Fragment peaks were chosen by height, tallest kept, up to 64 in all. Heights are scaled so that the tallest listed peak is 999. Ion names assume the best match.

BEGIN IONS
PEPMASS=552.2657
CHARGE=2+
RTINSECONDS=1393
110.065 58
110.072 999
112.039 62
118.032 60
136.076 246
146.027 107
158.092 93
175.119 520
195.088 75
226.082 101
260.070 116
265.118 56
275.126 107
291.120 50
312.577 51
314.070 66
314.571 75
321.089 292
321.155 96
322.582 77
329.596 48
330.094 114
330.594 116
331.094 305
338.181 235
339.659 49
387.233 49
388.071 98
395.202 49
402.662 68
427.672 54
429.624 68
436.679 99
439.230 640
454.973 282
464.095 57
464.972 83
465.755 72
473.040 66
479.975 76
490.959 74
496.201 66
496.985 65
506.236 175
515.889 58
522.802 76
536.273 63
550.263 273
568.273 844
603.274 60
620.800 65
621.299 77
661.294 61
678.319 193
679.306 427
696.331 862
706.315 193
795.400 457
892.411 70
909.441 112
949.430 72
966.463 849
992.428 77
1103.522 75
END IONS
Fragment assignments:
immonium H	110.072
immonium Y	136.076
y1-NH3+	158.092
y1+	175.119
b2+	195.088
int. TY	265.118
b3-H2O+	291.120
y2-NH3+	321.155
y2+	338.181
y3+	439.230
y4-H2O+	550.263
y4+	568.273
y5-H2O+	678.319
y5-NH3+	679.306
y5+	696.331
y6+	795.400
y7-NH3+	892.411
y7+	909.441
y8-NH3+	949.430
y8+	966.463
precursor+	1103.522
Suggested sequence: HGNVQETYR
Confidence: very high
Modifications: none | Precursor mass error: +1.2 ppm | Bond coverage: 8 of 8 | From protein: G protein-activated inward rectifier potassium channel 4 (KCNJ5, P48544) | Observed mass: 1102.517 Da | Residues whose order the peaks leave open: none

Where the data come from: Sample organism: Homo sapiens. Fragmentation was carried out by HCD.